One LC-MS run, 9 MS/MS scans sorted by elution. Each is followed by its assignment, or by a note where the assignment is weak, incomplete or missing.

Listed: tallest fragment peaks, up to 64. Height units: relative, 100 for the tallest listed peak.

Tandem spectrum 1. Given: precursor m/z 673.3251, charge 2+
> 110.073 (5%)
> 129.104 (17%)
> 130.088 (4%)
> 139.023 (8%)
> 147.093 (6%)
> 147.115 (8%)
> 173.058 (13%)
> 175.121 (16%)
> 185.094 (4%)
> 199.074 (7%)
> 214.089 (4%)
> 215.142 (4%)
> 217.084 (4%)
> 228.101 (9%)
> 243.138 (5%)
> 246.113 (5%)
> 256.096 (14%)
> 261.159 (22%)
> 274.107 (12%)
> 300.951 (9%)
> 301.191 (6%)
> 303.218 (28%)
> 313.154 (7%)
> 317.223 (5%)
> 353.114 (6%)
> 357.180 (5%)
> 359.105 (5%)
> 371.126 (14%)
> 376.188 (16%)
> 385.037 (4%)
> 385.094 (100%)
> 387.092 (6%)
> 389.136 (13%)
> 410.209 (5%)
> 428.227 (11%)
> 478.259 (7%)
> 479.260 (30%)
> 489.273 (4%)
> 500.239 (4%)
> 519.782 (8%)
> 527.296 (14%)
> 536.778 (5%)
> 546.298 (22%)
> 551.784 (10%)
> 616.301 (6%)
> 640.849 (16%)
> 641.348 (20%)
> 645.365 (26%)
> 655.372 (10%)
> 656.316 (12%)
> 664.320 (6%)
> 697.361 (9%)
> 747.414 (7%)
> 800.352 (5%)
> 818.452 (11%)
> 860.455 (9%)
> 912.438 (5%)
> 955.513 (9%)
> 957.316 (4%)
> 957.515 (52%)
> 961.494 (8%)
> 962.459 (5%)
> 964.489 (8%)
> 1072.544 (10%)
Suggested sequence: DGTDPSQVGLN(+0.98)NK
Estimated confidence: very likely, 95%
Order taken from the database: D1-G2, S6-Q7
Labelled peaks:
129.10 → y1-H2O+
130.09 → y1-NH3+
147.12 → y1+
173.06 → b2+
246.11 → a3+
256.10 → b3-H2O+
261.16 → y2+
274.11 → b3+
313.15 → int. PSQ
371.13 → b4-H2O+
376.19 → y3+
389.14 → b4+
479.26 → y9++
489.27 → y4+
536.78 → y10++
546.30 → y5+
645.37 → y6+
664.32 → prec-H2O++
800.35 → b8+
860.46 → y8+
957.52 → y9+
1072.54 → y10+

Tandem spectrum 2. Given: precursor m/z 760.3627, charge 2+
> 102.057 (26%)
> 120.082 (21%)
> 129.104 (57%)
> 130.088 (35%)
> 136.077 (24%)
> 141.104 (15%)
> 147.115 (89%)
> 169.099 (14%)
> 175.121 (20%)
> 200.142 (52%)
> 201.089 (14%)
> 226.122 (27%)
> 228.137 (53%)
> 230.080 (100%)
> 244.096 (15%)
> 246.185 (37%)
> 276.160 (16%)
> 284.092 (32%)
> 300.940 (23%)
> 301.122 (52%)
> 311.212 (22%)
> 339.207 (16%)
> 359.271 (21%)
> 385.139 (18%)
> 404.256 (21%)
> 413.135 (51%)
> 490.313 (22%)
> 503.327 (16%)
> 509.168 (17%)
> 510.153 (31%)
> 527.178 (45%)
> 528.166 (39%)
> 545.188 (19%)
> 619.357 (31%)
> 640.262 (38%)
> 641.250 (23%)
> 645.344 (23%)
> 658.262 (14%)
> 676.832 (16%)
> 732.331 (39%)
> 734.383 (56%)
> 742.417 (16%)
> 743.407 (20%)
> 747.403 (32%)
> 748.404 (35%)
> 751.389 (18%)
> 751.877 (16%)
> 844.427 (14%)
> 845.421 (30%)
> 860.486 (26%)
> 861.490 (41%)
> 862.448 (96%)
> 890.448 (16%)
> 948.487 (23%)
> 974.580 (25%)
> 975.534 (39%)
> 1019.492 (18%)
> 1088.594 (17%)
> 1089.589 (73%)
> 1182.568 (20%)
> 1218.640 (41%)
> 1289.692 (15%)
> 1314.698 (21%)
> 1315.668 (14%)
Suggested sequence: EN(+0.98)GENIQDEMLVK
Estimated confidence: likely, 80%
Labelled peaks:
102.06 → a1+
129.10 → y1-H2O+
130.09 → y1-NH3+
147.12 → y1+
246.19 → y2+
284.09 → b3-H2O+
359.27 → y3+
413.14 → b4-H2O+
490.31 → y4+
527.18 → b5-H2O+
528.17 → b5-NH3+
545.19 → b5+
619.36 → y5+
640.26 → b6-H2O+
641.25 → b6-NH3+
734.38 → y6+
844.43 → y7-H2O+
845.42 → y7-NH3+
862.45 → y7+
975.53 → y8+
1089.59 → y9+

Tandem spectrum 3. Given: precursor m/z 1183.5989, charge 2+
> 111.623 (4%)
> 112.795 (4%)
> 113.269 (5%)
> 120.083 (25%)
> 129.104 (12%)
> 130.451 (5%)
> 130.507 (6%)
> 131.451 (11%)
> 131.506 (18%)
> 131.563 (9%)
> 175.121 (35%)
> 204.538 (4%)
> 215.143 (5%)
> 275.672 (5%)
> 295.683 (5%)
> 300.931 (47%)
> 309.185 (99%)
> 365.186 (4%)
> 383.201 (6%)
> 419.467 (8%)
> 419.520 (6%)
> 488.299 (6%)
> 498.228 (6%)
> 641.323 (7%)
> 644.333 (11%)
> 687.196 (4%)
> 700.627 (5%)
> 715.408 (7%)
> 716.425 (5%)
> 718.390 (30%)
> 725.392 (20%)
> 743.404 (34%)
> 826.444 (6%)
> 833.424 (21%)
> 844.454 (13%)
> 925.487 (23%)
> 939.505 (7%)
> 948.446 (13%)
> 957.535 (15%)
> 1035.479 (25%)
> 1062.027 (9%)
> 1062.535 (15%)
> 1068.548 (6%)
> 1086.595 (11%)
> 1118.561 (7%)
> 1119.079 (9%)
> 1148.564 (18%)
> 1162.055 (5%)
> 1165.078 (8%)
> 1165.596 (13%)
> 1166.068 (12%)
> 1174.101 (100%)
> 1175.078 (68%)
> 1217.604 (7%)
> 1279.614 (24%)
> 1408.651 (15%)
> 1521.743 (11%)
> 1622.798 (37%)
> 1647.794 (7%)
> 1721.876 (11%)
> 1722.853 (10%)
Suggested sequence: EIGTDKVTLEMLSDDTENAKR at M+1
Estimated confidence: near certain, 99%
Order taken from the database: G3-D5, T16-E17, N18-K20
Labelled peaks:
175.12 → y1+
215.14 → a2+
383.20 → b4-H2O+
488.30 → y4+
498.23 → b5-H2O+
644.33 → b6+
715.41 → a7+
718.39 → y6+
725.39 → b7-H2O+
743.40 → b7+
826.44 → b8-H2O+
833.42 → y7+
844.45 → b8+
925.49 → y16++
948.45 → y8+
957.54 → b9+
1035.48 → y9+
1062.03 → y19++
1062.54 → y19++ 13C
1086.60 → b10+
1118.56 → y20++
1148.56 → y10+
1174.10 → prec-H2O++
1217.60 → b11+
1279.61 → y11+
1408.65 → y12+
1521.74 → y13+
1622.80 → y14+
1647.79 → b15+
1721.88 → y15+

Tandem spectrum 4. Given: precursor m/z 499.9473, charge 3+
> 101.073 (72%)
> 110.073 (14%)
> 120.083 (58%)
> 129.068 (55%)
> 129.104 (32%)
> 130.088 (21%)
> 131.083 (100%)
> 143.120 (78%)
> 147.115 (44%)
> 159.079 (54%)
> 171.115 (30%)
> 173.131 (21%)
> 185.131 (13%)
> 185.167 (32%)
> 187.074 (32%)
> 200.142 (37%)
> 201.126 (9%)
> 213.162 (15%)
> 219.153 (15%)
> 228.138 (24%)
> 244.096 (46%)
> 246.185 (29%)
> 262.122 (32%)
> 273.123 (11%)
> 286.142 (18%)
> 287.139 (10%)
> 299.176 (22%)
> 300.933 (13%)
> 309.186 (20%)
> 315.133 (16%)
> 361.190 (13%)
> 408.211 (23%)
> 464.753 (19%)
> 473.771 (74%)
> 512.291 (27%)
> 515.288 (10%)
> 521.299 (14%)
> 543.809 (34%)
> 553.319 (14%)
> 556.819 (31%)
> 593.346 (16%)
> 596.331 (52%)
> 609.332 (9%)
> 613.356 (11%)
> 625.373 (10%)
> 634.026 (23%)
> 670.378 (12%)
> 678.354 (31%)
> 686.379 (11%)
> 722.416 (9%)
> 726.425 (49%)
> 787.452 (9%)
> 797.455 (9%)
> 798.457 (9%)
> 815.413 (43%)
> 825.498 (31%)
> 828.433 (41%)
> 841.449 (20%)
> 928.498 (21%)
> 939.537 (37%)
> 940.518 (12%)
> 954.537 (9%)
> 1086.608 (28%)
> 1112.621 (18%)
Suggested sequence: SANIALIHYTD(-18.01)GIK
Estimated confidence: toss-up, 45%
Runners-up: SANIALIHYT(-18.01)DGIK, toss-up, 40%
Labelled peaks, taking the likeliest candidate:
110.07 → immonium H
129.10 → y1-H2O+
130.09 → y1-NH3+
131.08 → a2+
147.12 → y1+
159.08 → b2+
273.12 → b3+
299.18 → int. ANI
408.21 → y7++
464.75 → y8++
512.29 → y9-H2O++
515.29 → y5+
521.30 → y9++
556.82 → y10++
613.36 → y11++
670.38 → y12++
678.35 → y6+
815.41 → y7+
928.50 → y8+
1112.62 → y10+

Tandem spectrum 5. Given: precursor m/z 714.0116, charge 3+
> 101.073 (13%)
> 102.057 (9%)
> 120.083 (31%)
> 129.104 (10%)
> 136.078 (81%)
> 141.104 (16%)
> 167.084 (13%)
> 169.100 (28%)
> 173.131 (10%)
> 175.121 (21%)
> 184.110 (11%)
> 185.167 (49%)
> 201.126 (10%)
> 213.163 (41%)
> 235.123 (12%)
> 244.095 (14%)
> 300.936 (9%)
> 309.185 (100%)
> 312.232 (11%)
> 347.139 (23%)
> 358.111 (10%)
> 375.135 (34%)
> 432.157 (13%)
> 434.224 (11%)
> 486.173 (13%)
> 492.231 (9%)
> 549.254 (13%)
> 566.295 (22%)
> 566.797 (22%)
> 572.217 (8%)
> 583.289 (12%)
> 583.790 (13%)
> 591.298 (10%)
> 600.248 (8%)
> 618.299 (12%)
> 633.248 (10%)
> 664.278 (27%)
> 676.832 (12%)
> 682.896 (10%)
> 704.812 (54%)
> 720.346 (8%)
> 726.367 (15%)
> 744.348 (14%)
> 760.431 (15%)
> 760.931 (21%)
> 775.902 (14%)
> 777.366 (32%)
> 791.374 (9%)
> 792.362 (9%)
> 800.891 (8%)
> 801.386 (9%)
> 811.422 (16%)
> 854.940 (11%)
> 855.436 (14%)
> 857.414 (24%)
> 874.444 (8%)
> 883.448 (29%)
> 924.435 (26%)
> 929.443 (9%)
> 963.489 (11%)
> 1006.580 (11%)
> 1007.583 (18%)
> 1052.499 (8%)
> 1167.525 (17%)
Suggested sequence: GN(-17.03)GYGSAVVTSLVEHC(+57.02)HNQK
Estimated confidence: long shot, 35%
Labelled peaks:
101.07 → immonium Q
102.06 → immonium E
129.10 → y1-H2O+
136.08 → immonium Y
347.14 → a4+
358.11 → b4-NH3+
375.14 → b4+
432.16 → b5+
572.22 → b7-H2O+
676.83 → y11++
726.37 → y12++
775.90 → y13++
811.42 → y14++
854.94 → y15++
855.44 → y15++ 13C
874.44 → y16-H2O++
883.45 → y16++

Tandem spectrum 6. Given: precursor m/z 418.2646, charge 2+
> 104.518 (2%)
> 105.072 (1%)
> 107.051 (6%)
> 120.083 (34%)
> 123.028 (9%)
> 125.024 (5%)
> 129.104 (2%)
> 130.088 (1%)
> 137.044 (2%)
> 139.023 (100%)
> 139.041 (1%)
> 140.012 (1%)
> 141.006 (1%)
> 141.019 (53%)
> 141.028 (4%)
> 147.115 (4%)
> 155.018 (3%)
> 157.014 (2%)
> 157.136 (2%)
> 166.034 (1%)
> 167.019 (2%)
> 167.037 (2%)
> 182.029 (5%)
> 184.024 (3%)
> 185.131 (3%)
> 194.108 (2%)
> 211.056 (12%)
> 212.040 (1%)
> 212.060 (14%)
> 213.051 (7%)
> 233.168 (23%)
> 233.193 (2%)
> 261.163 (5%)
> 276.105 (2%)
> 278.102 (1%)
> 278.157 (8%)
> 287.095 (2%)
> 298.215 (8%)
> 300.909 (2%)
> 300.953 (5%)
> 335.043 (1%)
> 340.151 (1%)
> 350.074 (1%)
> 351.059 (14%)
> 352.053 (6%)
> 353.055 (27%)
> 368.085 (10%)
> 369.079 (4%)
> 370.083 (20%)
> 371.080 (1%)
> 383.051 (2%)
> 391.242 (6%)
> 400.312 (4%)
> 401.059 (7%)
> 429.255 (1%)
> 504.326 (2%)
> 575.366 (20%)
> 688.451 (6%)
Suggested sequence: FLAILMK
Estimated confidence: very likely, 95%
Order taken from the database: none
Labelled peaks:
120.08 → immonium F
129.10 → y1-H2O+
130.09 → y1-NH3+
147.12 → y1+
233.17 → a2+
261.16 → b2+
278.16 → y2+
298.22 → int. LAI
391.24 → y3+
429.26 → int. AILM
504.33 → y4+
575.37 → y5+
688.45 → y6+

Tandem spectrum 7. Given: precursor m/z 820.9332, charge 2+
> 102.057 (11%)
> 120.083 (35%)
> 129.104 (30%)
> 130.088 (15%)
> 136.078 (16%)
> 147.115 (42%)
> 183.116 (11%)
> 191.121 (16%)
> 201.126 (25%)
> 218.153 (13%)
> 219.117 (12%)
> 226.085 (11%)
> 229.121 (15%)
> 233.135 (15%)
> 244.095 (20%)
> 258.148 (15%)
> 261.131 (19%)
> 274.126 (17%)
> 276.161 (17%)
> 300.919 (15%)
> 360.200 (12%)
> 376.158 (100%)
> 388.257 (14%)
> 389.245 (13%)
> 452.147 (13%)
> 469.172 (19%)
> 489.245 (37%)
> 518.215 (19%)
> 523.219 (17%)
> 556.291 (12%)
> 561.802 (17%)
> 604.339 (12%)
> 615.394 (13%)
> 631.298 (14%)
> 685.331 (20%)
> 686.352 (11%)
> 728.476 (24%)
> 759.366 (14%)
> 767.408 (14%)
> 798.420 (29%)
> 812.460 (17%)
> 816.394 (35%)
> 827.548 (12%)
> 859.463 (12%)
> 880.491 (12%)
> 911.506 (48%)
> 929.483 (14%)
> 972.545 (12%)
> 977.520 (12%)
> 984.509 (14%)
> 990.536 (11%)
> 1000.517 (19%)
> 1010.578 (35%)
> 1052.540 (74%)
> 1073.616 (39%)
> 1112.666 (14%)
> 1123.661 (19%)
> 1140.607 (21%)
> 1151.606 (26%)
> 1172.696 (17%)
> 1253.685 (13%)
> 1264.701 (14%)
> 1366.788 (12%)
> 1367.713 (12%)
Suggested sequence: DIM(+15.99)LVGDIYTNLEK at M+1
Estimated confidence: near certain, 99%
Order taken from the database: D1-I2, G6-D7, T10-N11
Labelled peaks:
102.06 → immonium E
129.10 → y1-H2O+
130.09 → y1-NH3+
136.08 → immonium Y
147.12 → y1+
201.13 → a2+
229.12 → b2+
258.15 → y2-H2O+
276.16 → y2+
360.20 → int. M(+15.99)LV
376.16 → b3+
389.25 → y3+
489.25 → b4+
604.34 → y5+
767.41 → y6+
880.49 → y7+
1052.54 → y9+
1151.61 → y10+
1264.70 → y11+

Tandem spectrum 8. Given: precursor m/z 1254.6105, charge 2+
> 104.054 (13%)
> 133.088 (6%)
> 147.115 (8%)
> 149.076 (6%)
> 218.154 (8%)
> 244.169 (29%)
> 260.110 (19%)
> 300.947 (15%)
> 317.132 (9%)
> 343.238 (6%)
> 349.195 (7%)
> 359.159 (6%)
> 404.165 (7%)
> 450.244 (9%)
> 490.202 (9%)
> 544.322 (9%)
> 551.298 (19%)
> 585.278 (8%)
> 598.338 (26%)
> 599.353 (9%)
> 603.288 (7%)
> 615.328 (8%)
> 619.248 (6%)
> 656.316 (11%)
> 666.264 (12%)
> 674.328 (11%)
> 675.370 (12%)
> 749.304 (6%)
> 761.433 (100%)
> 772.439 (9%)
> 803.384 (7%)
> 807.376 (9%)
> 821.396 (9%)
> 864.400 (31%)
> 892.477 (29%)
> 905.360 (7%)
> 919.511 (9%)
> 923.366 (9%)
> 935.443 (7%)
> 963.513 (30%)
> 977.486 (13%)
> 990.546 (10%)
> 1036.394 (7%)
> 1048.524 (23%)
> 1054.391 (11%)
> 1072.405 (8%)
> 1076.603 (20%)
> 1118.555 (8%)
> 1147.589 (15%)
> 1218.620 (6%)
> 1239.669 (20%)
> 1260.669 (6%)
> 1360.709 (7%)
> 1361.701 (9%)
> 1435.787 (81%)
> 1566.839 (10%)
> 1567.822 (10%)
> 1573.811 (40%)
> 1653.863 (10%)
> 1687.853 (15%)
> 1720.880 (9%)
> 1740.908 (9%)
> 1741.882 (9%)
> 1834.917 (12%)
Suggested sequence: MQGSFDTSSMPVYLAMPITTMAK at M+1
Estimated confidence: near certain, 99%
Order taken from the database: M1-Q2, F5-D6, P11-V12, P17-I18
Labelled peaks:
104.05 → immonium M
147.12 → y1+
218.15 → y2+
260.11 → b2+
317.13 → b3+
349.20 → y3+
404.17 → b4+
450.24 → y4+
544.32 → int. PVYLA
551.30 → y5+
615.33 → int. PITTMA
666.26 → b6+
749.30 → b7-H2O+
761.43 → y7+
892.48 → y8+
923.37 → b9-H2O+
963.51 → y9+
1076.60 → y10+
1239.67 → y11+
1435.79 → y13+
1566.84 → y14+
1653.86 → y15+
1740.91 → y16+

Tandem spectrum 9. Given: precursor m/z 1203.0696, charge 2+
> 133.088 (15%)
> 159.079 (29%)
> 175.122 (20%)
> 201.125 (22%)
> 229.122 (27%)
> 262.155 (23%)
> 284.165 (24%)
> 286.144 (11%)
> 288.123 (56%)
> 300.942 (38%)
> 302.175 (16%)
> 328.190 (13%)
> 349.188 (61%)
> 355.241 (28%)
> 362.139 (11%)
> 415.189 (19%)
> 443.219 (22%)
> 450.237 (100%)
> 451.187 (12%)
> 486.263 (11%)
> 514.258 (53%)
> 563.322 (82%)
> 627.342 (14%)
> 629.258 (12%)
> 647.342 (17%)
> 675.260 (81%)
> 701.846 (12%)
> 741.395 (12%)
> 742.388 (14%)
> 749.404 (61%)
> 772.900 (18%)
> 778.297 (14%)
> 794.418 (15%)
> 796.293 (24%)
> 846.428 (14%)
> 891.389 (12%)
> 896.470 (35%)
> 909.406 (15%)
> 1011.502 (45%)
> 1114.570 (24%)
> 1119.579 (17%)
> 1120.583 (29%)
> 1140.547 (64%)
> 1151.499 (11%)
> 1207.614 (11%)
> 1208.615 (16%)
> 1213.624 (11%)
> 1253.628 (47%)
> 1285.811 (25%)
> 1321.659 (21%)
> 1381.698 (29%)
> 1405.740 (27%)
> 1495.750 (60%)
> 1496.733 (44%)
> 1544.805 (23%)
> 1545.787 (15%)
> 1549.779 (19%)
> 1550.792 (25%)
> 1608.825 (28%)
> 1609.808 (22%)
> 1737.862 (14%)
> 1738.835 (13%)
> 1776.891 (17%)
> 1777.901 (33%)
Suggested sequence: SAEYSEELNQLEDFWLTSSR at M+1
Estimated confidence: near certain, 99%
Order taken from the database: S1-A2, S5-E6
Labelled peaks:
159.08 → b2+
175.12 → y1+
262.16 → y2+
284.17 → int. LTS-H2O
288.12 → b3+
302.18 → int. LTS
349.19 → y3+
450.24 → y4+
451.19 → b4+
563.32 → y5+
749.40 → y6+
778.30 → b7-H2O+
891.39 → b8-H2O+
896.47 → y7+
1011.50 → y8+
1140.55 → y9+
1151.50 → b10+
1253.63 → y10+
1381.70 → y11+
1495.75 → y12+
1608.83 → y13+
1737.86 → y14+

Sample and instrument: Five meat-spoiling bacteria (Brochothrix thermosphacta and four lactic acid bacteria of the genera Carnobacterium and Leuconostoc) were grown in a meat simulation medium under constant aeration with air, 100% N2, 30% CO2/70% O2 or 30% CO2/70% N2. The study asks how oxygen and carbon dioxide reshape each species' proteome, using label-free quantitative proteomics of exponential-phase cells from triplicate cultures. Digest: trypsin. Precursors were fragmented using HCD; instrument: Q Exactive HF-X.